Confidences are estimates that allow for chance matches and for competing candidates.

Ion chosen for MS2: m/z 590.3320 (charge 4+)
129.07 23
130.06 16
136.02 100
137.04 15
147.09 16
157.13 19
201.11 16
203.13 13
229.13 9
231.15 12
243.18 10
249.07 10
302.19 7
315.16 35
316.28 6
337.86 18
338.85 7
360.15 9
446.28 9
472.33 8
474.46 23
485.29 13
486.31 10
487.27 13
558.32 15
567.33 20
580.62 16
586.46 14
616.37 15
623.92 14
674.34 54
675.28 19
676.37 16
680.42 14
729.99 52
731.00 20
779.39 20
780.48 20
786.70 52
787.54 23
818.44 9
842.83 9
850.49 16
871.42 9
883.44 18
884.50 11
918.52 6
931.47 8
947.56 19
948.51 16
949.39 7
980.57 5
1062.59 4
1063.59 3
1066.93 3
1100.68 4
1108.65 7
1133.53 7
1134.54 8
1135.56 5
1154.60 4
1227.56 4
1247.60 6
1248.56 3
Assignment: TEQLRGPTPKPPGVILPMMPAK
Assignment confidence: very strong, 99%
Mods: none | Calculated mass: 2357.2963 Da | Matched intensity: 39% | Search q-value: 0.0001
Assignments: y6 = 674.34 | b14++ = 729.99 | b15++ = 786.70 | y3 = 315.16 | y1-H2O = 129.07 | y6 isotope = 675.28 | y6++ = 337.86 | b8 = 883.44 | y2-NH3 = 201.11 | y1 = 147.09 | b13++ = 680.42 | a2 = 203.13 | b2 = 231.15 | b8 isotope = 884.50 | b16++ = 842.83 | y4 = 446.28 | b4 = 472.33 | b10 = 1108.65 | b9 = 980.57

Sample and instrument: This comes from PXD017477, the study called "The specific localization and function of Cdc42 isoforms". Taxonomy: Homo sapiens. The sample: strain: HEK; material: cell lysate; extract: GFP-Trap immunoprecipitation, on-bead trypsin/LysC digest; time: 2 days after transfection. Digestion was done with trypsin. Tandem mass spectra were obtained on Orbitrap Fusion by means of HCD fragmentation. The fragment scans are low resolution (about ±0.5 m/z).